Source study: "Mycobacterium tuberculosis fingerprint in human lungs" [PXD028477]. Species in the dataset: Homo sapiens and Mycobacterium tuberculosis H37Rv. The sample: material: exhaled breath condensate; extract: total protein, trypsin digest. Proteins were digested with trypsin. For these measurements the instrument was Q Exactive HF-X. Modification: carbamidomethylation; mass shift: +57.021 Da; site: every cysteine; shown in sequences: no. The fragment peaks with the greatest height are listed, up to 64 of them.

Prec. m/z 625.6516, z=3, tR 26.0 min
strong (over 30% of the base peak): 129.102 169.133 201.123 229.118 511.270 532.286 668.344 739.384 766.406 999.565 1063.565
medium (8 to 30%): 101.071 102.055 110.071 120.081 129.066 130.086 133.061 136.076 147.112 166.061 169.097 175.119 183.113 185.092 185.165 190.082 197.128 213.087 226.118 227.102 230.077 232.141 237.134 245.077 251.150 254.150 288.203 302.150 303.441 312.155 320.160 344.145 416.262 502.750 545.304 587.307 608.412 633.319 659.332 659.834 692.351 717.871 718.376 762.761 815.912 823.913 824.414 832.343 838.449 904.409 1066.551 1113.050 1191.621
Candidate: VEDPVGSQPQVGHEAIGR 0.99
Modifications: none
Bond coverage: 12 of 17
Order not shown by the fragments: V1-E2, G6-S7, P9-Q10, G12-H13, A15-I16
Assignments:
| m/z | ion |
|---|---|
| 175.119 | y1 |
| 232.141 | y2 |
| 416.262 | y4 |
| 545.304 | y5 |
| 739.384 | y7 |
| 838.449 | y8 |
| 1063.565 | y10 |
| 532.286 | y10^2+ |
| 1191.621 | y11 |
| 668.344 | y13^2+ |
| 717.871 | y14^2+ |
| 766.406 | y15^2+ |
| 511.270 | y15^3+ |
| 823.913 | y16^2+ |
| 229.118 | b2 |
| 344.145 | b3 |
| 587.307 | y11-H2O^2+ |
| 659.332 | y13-H2O^2+ |
| 659.834 | y13-NH3^2+ |
| 201.123 | a2 |
| 169.133 | internal-PV-CO |
| 185.092 | internal-DP-CO |
| 197.128 | internal-PV |
| 213.087 | internal-DP |
| 226.118 | internal-QP |
| 245.077 | internal-ED |
| 254.150 | internal-PVG |
| 312.155 | internal-DPV |
| 101.071 | Q immonium |
| 102.055 | E immonium |
| 110.071 | H immonium |
| 718.376 | y14^2+ isotope |
| 824.414 | y16^2+ isotope |